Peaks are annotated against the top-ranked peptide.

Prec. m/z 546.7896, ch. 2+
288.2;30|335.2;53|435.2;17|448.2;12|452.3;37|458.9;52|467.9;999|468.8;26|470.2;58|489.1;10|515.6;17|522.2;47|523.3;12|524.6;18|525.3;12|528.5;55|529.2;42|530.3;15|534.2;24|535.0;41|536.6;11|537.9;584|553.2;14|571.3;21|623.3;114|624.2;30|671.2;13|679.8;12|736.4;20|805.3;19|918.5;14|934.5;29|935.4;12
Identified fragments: y(2) at 288.2; y(3) at 435.2; b(5)-H2O at 452.3; y(8)-H2O^2 at 458.9; y(8)^2 at 467.9; b(5) at 470.2; y(4) at 522.2; y(4) 13C at 523.3; precursor-H2O^2 at 537.9; b(6) at 571.3; y(5) at 623.3; y(5) 13C at 624.2; y(6) at 736.4; b(9) at 918.5; y(8) at 934.5; y(8) 13C at 935.4
Leading candidate: GTPTLTSM(ox)LR [99%]
Modified residues: oxidation on M8
Error: +0.1 ppm
Intensity explained: 84%
Bond coverage: 7 of 9
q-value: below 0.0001
Order taken from the database: G1-T2, P3-T4

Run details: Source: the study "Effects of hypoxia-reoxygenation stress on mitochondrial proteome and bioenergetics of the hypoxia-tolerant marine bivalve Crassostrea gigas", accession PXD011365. Organism: Magallana gigas. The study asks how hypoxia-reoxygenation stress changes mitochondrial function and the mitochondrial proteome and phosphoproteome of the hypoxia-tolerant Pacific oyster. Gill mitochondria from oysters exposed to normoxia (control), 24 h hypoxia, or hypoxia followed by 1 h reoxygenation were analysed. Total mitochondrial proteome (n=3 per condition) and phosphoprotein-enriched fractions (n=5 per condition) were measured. Proteins were subjected to digestion with trypsin. MS2 resolution: low (0.5 m/z tolerance).